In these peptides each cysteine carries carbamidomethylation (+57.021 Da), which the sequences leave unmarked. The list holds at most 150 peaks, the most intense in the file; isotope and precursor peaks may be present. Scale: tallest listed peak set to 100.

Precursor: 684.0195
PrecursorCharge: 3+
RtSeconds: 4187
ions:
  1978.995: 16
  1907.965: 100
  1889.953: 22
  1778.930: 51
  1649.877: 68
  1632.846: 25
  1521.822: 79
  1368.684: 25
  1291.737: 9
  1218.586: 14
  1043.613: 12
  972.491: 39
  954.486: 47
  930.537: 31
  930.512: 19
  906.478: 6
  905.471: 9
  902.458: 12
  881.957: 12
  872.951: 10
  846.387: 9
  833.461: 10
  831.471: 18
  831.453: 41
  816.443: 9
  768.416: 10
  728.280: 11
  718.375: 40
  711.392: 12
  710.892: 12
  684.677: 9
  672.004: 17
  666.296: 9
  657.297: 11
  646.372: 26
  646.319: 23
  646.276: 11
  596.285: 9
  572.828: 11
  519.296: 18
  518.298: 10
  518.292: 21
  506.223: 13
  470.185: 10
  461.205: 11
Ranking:
#1 AAEEQTEFTIVLAEAGDKK, probability 99%
Calculated monoisotopic mass: 2049.0266 Da | Mass error: +4.9 ppm | Share of listed intensity explained: 65% | Cleavages seen: 13 of 18 | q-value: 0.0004 | Observed mass: 2049.037 Da | Specificity: one end was not made by the enzyme | Residues whose order the peaks leave open: A13-E14, A15-K19
Peak labels: 506.223 internal QTEF; 518.292 y5; 572.828 y11²⁺; 646.372 y12²⁺; 710.892 y13²⁺; 711.392 y13²⁺ isotope; 718.375 y7; 816.443 y15-H2O²⁺; 831.453 y8; 930.537 y9; 954.486 y17²⁺; 1043.613 y10; 1291.737 y12; 1521.822 y14; 1632.846 y15-NH3; 1649.877 y15; 1778.930 y16; 1889.953 y17-H2O; 1907.965 y17; 1978.995 y18

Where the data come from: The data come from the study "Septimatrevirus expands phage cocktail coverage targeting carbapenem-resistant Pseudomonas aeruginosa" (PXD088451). Proteins were proteolysed with trypsin. Spectrometer: timsTOF HT.